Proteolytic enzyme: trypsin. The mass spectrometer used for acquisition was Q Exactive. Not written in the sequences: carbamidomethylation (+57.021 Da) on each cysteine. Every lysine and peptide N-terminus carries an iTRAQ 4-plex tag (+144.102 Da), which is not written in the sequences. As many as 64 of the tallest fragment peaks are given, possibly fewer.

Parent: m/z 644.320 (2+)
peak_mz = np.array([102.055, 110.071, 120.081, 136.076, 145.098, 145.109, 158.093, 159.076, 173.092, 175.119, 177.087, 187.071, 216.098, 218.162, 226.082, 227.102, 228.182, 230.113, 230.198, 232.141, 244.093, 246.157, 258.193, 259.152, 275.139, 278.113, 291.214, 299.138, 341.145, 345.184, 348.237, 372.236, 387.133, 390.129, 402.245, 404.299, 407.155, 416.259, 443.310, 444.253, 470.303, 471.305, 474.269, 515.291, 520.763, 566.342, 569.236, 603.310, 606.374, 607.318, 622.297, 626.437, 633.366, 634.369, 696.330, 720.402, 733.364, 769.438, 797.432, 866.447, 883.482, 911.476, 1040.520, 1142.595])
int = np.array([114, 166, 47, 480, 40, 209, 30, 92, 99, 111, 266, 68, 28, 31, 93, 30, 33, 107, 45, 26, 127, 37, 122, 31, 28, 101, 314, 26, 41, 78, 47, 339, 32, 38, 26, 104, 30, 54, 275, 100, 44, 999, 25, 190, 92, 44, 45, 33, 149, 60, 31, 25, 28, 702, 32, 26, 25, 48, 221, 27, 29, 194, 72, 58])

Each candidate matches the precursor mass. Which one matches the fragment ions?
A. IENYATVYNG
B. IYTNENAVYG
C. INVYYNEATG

Candidate C, INVYYNEATG.

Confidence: 99%
Fragment matches:
| m/z | ion |
|---|---|
| 102.055 | E immonium |
| 136.076 | Y immonium |
| 145.098 | int. AT-CO |
| 145.109 | cleaved tag |
| 159.076 | y2-H2O |
| 173.092 | int. AT |
| 177.087 | y2 |
| 216.098 | int. NE-CO |
| 226.082 | int. NE-H2O |
| 230.113 | y3-H2O |
| 230.198 | a1 |
| 244.093 | int. NE |
| 258.193 | b1 |
| 278.113 | int. YN |
| 372.236 | b2 |
| 407.155 | int. YNE |
| 443.310 | a3 |
| 471.305 | b3 |
| 606.374 | a4 |
| 634.369 | b4 |
| 769.438 | a5 |
| 797.432 | b5 |
| 883.482 | a6 |
| 911.476 | b6 |
| 1040.520 | b7 |